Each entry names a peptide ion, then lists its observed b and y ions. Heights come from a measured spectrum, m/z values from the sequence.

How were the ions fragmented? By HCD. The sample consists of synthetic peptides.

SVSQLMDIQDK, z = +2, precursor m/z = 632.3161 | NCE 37
147.113(19) y1; 187.108(100) b2; 262.140(48) y2
274.140(12) b3; 375.179(2) y6^2; 390.198(54) y3
402.198(7) b4; 503.282(74) y4; 515.282(5) b5
618.309(61) y5; 749.350(92) y6; 862.434(79) y7
990.492(5) y8; 1077.525(40) y9

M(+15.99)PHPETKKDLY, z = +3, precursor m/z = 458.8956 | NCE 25
182.081(33) y1; 245.095(24) b2; 295.165(3) y2
304.628(2) b5^2; 382.154(13) b3; 384.219(56) y6^2
483.247(1) b8^2; 497.266(46) y8^2; 538.287(6) y4
540.761(5) b9^2; 565.796(100) y9^2; 597.303(22) b10^2
608.250(12) b5; 614.322(39) y10^2; 666.382(3) y5
767.430(4) y6; 896.472(2) y7; 993.525(11) y8

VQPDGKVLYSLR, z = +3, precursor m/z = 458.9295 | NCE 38
175.119(46) y1; 228.134(29) b2; 288.203(8) y2
375.235(27) y3; 439.777(2) y7^2; 468.287(6) y8^2
525.801(5) y9^2; 538.298(66) y4; 574.327(7) y10^2
651.382(100) y5; 750.451(98) y6; 878.546(8) y7
935.567(37) y8; 1050.594(31) y9

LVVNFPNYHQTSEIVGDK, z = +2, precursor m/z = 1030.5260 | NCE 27
147.113(8) y1; 213.160(40) b2; 262.140(6) y2
312.228(11) b3; 319.161(37) y3; 418.230(28) y4
426.271(19) b4; 531.314(9) y5; 573.340(26) b5
638.812(3) y11^2; 660.356(3) y6; 744.360(50) y13^2
747.388(8) y7; 765.373(6) b13^2; 817.894(30) y14^2
821.915(3) b14^2; 848.436(14) y8; 871.449(2) b15^2
874.916(32) y15^2; 924.450(55) y16^2; 947.499(4) b8
973.984(6) y17^2; 976.495(17) y9; 1084.557(6) b9
1113.553(23) y10; 1212.616(6) b10; 1276.617(8) y11
1313.664(3) b11; 1390.660(6) y12; 1487.713(100) y13
1529.738(10) b13; 1634.781(12) y14; 1642.822(8) b14
1741.891(9) b15; 1748.824(10) y15; 1847.892(2) y16
1913.939(2) b17

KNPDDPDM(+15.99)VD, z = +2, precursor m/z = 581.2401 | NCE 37
134.045(34) y1; 233.113(38) y2; 243.145(28) b2
334.156(7) b6^2; 380.149(5) y3; 391.669(10) b7^2
455.225(16) b4; 465.187(10) b8^2; 570.252(84) b5
592.228(7) y5; 667.305(2) b6; 782.332(100) b7
929.367(41) b8

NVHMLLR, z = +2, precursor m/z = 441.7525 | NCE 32
175.119(27) y1; 214.119(5) b2; 288.203(8) y2
335.197(100) y5^2; 351.178(11) b3; 384.731(6) y6^2
401.287(31) y3; 482.218(3) b4; 532.328(94) y4
595.302(2) b5; 669.386(95) y5; 768.455(3) y6

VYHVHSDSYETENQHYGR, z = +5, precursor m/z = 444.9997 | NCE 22
232.140(6) y2; 263.139(2) b2; 266.635(1) y4^2
309.144(10) b8^3; 318.666(2) b5^2; 330.664(1) y5^2
335.490(11) y8^3; 387.686(36) y6^2; 395.204(17) y3
400.198(5) b3; 419.696(14) b7^2; 452.207(34) y7^2
463.212(67) b8^2; 499.266(2) b4; 502.731(100) y8^2
532.263(16) y4; 544.743(26) b9^2; 567.252(15) y9^2
609.265(19) b10^2; 636.325(1) b5; 660.321(5) y5
774.364(7) y6; 838.384(1) b7; 925.416(12) b8

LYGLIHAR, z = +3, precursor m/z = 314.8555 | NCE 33
175.119(39) y1; 192.111(34) y3^2; 246.156(38) y2
248.653(15) y4^2; 333.706(8) y6^2; 334.176(7) b3
383.215(100) y3; 496.299(75) y4; 609.383(14) y5
666.405(56) y6

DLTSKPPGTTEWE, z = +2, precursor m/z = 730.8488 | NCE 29
148.060(22) y1; 229.118(55) b2; 330.166(23) b3
334.140(83) y2; 417.198(6) b4; 463.182(3) y3
545.293(7) b5; 564.230(1) y4; 616.793(3) y11^2
642.346(7) b6; 657.322(6) b12^2; 796.420(2) b8
819.352(12) y7; 897.468(8) b9; 916.405(100) y8
998.515(7) b10; 1044.500(12) y9; 1127.558(66) b11
1131.532(22) y10; 1232.579(20) y11; 1313.637(2) b12